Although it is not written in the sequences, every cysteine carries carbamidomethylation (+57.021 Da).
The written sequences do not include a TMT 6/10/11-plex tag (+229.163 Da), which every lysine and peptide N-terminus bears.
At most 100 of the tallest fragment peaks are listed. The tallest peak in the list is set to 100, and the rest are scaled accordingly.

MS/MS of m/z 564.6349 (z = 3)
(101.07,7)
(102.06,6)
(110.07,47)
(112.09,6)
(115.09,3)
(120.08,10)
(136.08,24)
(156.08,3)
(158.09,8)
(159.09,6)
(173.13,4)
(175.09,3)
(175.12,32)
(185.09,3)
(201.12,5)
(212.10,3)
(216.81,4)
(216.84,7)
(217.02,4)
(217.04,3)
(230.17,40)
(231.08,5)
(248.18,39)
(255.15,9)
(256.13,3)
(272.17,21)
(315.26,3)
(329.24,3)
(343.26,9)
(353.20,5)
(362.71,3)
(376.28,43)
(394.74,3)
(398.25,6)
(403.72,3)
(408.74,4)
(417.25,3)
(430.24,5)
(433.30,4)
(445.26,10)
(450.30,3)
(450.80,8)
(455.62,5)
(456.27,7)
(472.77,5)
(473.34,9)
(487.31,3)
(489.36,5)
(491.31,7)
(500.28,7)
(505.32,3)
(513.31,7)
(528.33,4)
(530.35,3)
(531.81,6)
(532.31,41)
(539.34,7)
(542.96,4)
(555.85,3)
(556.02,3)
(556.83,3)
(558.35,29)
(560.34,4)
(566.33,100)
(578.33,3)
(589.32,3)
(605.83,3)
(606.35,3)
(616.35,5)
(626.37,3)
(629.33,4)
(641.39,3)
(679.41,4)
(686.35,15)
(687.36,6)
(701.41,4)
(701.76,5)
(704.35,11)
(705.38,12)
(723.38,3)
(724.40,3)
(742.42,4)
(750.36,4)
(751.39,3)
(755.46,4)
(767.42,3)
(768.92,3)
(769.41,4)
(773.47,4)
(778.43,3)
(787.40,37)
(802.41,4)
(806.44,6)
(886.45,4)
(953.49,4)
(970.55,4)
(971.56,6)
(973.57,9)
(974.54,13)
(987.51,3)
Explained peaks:
* 175.12 = y(1)
* 272.17 = y(2)
* 500.28 = y(4)
* 629.33 = y(5)
* 686.35 = y(6)
* 787.40 = y(7)
* 886.45 = y(8)
* 987.51 = y(9)
* 445.26 = b(3)
* 558.35 = b(4)
* 705.38 = b(5)
* 806.44 = b(6)
* 158.09 = y(1)-17
* 255.15 = y(2)-17
* 641.39 = b(5)-64
* 687.36 = b(5)-18
* 102.06 = immonium E
* 112.09 = immonium R-17
* 230.17 = cleaved tag
Shortlist:
#1 GGTLM[Oxidation]TVTGEVEPR: 99%
Modifications: oxidation on M5 | Chemical formula: C68[13C]4H123N18[15N]O25S | Precursor error: +3.9 ppm | Explained intensity: 29% | Cleavages seen: 10 of 13

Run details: This one is from Rattus norvegicus. Sample details: material: adenohypophysis; multiplexed conditions: negative control and GnRH (gonadorelin) treated. Digest: trypsin. These are HCD spectra acquired on Q Exactive HF.